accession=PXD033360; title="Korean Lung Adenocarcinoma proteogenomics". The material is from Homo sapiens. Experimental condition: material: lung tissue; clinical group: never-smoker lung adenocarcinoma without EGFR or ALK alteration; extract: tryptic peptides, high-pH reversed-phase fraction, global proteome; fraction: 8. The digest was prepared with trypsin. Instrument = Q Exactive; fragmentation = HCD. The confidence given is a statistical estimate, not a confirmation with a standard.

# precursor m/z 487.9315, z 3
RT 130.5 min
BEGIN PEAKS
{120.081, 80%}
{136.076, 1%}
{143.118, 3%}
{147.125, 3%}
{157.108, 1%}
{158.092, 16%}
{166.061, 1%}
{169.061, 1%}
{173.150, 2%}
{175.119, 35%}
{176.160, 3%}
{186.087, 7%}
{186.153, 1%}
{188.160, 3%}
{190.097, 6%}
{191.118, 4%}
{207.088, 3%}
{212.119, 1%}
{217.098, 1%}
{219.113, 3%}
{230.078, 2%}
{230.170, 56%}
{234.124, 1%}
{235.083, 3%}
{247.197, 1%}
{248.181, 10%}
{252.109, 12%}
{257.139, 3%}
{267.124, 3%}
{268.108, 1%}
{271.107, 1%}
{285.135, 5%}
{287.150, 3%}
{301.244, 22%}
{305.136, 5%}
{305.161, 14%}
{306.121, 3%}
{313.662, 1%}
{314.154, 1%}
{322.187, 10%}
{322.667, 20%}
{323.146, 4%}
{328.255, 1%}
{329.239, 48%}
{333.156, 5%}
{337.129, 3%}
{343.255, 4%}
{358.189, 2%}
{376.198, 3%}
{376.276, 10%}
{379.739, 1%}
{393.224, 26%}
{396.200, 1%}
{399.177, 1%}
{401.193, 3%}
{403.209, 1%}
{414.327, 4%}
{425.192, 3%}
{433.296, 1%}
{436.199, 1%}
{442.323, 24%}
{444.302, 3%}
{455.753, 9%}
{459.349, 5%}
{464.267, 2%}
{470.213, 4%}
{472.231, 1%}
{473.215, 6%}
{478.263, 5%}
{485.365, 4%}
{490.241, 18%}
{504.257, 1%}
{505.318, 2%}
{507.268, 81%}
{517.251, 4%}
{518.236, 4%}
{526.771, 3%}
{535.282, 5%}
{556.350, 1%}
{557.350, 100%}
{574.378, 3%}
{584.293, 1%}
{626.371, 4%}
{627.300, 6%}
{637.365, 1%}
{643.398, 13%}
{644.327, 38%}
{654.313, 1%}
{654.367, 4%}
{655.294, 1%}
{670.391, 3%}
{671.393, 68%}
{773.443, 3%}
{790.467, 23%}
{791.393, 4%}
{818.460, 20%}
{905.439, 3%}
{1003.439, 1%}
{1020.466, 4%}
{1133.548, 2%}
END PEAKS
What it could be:
1. [+229.1629]-VIDNFHNAFR | 99%
Chemical formula: C64[13C]4H101N18[15N]O17; Calculated mass: 1460.7727 Da; Precursor error: -0.0 ppm; Backbone bonds with an ion: 9 of 9; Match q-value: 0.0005; Protein: UDP-glucose 4-epimerase (GALE, Q14376); Position in protein: 31-40; Peptide ends: one end was not made by the enzyme
Interpreted peaks:
120.081 → imm(F)
157.108 → y1-18
158.092 → y1-17
175.119 → y1
186.087 → internal-NA
191.118 → internal-AF-28
219.113 → internal-AF
230.078 → internal-DN
230.170 → intact tag
252.109 → internal-HN
257.139 → internal-FH-28
285.135 → internal-FH
301.244 → a1
305.161 → y2-17
314.154 → y5-17^2+
322.187 → y2
322.667 → y5^2+
323.146 → internal-HNA
329.239 → b1
333.156 → internal-NAF
376.198 → y3-17
393.224 → y3
396.200 → y6^2+
399.177 → internal-NFH
414.327 → a2
442.323 → b2
470.213 → internal-FHNA
478.263 → b6^2+
490.241 → y4-17
507.268 → y4
526.771 → b7-17^2+
535.282 → b7^2+
557.350 → b3
627.300 → y5-17
643.398 → a4
644.327 → y5
654.367 → b4-17
671.393 → b4
790.467 → a5
791.393 → y6
818.460 → b5
905.439 → y7
1003.439 → y8-17
1020.466 → y8
1133.548 → y9